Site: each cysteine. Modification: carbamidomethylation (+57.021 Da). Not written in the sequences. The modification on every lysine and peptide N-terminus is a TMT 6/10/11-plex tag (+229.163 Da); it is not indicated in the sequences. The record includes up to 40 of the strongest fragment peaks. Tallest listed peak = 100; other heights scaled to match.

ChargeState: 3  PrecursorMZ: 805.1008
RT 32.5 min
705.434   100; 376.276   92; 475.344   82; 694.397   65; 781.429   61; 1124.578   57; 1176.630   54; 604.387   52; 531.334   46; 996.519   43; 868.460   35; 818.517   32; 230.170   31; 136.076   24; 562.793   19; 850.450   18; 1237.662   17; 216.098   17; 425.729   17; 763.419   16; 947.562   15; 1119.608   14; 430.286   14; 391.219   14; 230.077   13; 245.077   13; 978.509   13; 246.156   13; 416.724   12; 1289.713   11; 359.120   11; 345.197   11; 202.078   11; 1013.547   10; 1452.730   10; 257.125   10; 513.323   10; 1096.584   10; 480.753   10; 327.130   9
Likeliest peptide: SLTYSSQQIGGDELTEVK (confidence 99%)
Modifications: only the fixed ones
Calculated mass: 2412.2790 Da
Matched intensity: 88%
Precursor neutral mass: 2412.281 Da
Peak annotations:
705.434   100 (y4); 376.276   92 (y1); 475.344   82 (y2); 694.397   65 (b4); 781.429   61 (b5); 1124.578   57 (b8); 1176.630   54 (y9); 604.387   52 (y3); 531.334   46 (b3); 996.519   43 (b7); 868.460   35 (b6); 818.517   32 (y5); 230.170   31 (tag ion); 136.076   24 (imm Y); 562.793   19 (?); 850.450   18 (b6-H2O); 1237.662   17 (b9); 216.098   17 (int SQ); 425.729   17 (?); 763.419   16 (b5-H2O); 947.562   15 (y6); 1119.608   14 (y8); 430.286   14 (b2); 391.219   14 (?); 230.077   13 (int GGD); 245.077   13 (int DE); 978.509   13 (b7-H2O); 246.156   13 (?); 416.724   12 (?); 1289.713   11 (y10); 359.120   11 (int GGDE); 345.197   11 (?); 202.078   11 (?); 1013.547   10 (?); 1452.730   10 (?); 257.125   10 (int QQ); 513.323   10 (b3-H2O); 1096.584   10 (a8); 480.753   10 (?); 327.130   9 (?)

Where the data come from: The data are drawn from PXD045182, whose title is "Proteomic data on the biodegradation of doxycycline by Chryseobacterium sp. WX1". The sample comes from Chryseobacterium sp. P567. enzyme=trypsin. The instrument was Orbitrap Exploris 480, and the fragmentation method was HCD.